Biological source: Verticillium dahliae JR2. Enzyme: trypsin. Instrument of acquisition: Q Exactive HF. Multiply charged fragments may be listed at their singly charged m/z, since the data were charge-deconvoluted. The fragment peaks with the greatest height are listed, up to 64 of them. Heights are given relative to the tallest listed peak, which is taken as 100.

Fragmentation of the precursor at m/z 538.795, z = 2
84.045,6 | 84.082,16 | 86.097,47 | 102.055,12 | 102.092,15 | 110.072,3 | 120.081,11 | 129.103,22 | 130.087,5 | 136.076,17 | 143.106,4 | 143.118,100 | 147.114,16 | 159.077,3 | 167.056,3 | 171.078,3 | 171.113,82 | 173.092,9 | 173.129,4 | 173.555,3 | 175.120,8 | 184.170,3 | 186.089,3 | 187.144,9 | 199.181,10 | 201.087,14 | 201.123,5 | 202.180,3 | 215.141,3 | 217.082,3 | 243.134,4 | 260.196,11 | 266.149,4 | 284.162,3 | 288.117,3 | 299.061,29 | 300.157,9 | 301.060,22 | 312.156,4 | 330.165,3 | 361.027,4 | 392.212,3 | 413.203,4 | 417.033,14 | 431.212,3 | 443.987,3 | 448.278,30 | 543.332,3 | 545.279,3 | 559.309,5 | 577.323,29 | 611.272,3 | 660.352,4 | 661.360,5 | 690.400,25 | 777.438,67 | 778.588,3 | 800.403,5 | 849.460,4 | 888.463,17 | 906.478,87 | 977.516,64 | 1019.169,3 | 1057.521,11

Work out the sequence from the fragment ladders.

The precursor sits at m/z 538.795 with charge 2+, so the neutral mass is 1075.575 Da.

y ladder, starting at 19.018 for water plus a proton, read from the C-terminus:
y1 147.114: +128.096 = K
y2 260.196: +113.082 = L/I
y4 448.278: +188.082 = perhaps S + T (order unknown)
y5 577.323: +129.045 = E
y6 690.400: +113.077 = L/I
y7 777.438: +87.038 = S
y8 906.478: +129.040 = E
y9 977.516: +71.038 = A
Interval from the last y ion to the full peptide (MH+): 99.07 = V

The b series goes from the N-terminus, and its starting value is a proton (1.007):
b2 171.113: +170.106 = perhaps A + V, or G + L/I (order unknown)
b3 300.157: +129.044 = E

That gives VAESLE(188.082 Da)LK; these steps do not settle the rest. Read L as L or I.

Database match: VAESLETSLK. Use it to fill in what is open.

Gap 188.082 -> TS (188.080)
The whole peptide comes to 1075.576 Da, against 1075.575 measured.

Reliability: 99%
Explained peaks:
m/z 147.114: y1
m/z 260.196: y2
m/z 448.278: y4
m/z 577.323: y5
m/z 690.400: y6
m/z 777.438: y7
m/z 906.478: y8
m/z 977.516: y9
m/z 171.113: b2
m/z 300.157: b3
m/z 129.103: y1-H2O
m/z 130.087: y1-NH3
m/z 559.309: y5-H2O
m/z 888.463: y8-H2O
m/z 143.118: a2
m/z 173.092: internal AE-CO
m/z 173.129: internal SL-CO
m/z 201.087: internal AE
m/z 201.123: internal SL
m/z 215.141: internal LE-CO
m/z 217.082: internal ES
m/z 243.134: internal LE
m/z 312.156: internal ESL-H2O
m/z 330.165: internal ESL
m/z 431.212: internal SLET
m/z 84.045: immonium E-H2O
m/z 84.082: immonium K-NH3
m/z 86.097: immonium L/I
m/z 102.055: immonium E